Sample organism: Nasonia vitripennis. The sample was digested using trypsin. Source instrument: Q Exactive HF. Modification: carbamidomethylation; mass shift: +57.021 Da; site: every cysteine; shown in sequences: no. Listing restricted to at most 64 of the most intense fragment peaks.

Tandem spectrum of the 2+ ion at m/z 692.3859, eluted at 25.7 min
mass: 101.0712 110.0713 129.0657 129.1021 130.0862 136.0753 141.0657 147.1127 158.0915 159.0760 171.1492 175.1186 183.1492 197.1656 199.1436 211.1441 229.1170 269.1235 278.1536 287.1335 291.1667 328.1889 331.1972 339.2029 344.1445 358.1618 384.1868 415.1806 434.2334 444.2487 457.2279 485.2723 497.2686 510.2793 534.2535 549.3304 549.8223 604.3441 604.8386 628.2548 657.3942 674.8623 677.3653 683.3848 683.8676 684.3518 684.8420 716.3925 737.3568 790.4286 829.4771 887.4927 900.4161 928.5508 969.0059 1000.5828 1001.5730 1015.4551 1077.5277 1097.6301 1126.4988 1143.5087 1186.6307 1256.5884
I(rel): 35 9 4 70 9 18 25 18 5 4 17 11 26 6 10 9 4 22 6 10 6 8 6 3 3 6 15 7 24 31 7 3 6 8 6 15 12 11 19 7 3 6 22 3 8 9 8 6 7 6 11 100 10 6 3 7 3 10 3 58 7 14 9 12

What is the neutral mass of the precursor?
Neutral mass = 2 × (m/z − 1.00728) = 1382.757 Da.

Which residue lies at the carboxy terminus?
Arginine, symbol R.

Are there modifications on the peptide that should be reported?
No, nothing to report.

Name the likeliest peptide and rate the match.
GTQPIPLKDGTTR - 0.99

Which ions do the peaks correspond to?
  101.0712 immonium Q
  141.0657 b(2)-H2O
  158.0915 y(1)-NH3
  159.0760 b(2)
  175.1186 y(1)
  183.1492 internal PI-CO
  211.1441 internal PI
  269.1235 b(3)-H2O
  287.1335 b(3)
  339.2029 internal QPI
  384.1868 b(4)
  434.2334 y(4)
  444.2487 y(8)^2+
  497.2686 b(5)
  604.3441 y(11)-H2O^2+
  604.8386 y(11)-NH3^2+
  677.3653 y(6)
  683.3848 precursor-H2O^2+
  683.8676 precursor-NH3^2+
  790.4286 y(7)
  887.4927 y(8)
  1000.5828 y(9)
  1097.6301 y(10)
Further peaks fit a co-eluting peptide: KLQDYYNANGAK [z=2] - y(1) 147.1127, b(4) 485.2723, y(7) 737.3568, y(8) 900.4161, y(10) 1143.5087, y(11) 1256.5884